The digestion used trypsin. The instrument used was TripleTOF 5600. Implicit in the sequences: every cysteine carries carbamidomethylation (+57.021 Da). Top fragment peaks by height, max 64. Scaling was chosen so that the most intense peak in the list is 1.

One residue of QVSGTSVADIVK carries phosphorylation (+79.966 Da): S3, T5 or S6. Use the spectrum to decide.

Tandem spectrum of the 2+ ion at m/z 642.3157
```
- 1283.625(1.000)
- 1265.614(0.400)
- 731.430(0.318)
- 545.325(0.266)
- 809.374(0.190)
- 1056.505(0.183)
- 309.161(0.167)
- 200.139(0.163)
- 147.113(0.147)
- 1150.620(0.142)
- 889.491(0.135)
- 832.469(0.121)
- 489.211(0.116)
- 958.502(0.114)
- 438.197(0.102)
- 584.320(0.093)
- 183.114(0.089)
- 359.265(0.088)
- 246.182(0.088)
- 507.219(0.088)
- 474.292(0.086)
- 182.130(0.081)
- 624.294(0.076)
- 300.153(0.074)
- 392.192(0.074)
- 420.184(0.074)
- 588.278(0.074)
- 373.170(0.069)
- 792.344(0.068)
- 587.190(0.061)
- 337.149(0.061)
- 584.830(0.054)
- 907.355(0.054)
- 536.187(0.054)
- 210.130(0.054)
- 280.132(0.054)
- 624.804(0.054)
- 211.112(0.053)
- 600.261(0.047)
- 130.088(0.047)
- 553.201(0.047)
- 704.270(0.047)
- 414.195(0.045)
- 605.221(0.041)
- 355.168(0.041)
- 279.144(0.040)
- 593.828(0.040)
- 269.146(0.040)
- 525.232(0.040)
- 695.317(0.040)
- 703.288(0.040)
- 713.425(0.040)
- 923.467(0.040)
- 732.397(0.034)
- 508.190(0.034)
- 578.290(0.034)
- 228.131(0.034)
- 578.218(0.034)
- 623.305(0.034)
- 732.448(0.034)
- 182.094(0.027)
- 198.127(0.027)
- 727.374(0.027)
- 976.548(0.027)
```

The site turns out to be S3: QVS(+79.97)GTSVADIVK. The signal assigned to y8 at 832.469 and y9 at 889.491 is compatible with S3 and not with T5. y7 at 731.430, y8 at 832.469 and y9 at 889.491: consistent with S3, not with S6.

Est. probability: 99%
Fragment matches: 130.088 (y1-17), 147.113 (y1), 200.139 (a2), 211.112 (b2-17), 228.131 (b2), 246.182 (y2), 300.153 (ADI internal), 359.265 (y3), 373.170 (SVAD internal), 474.292 (y4), 545.325 (y5), 553.201 (b5), 578.290 (y11^2+), 713.425 (y7-18), 731.430 (y7), 792.344 (b8-18), 832.469 (y8), 889.491 (y9), 907.355 (b9-18), 958.502 (y10-98), 1056.505 (y10), 1283.625 (parent)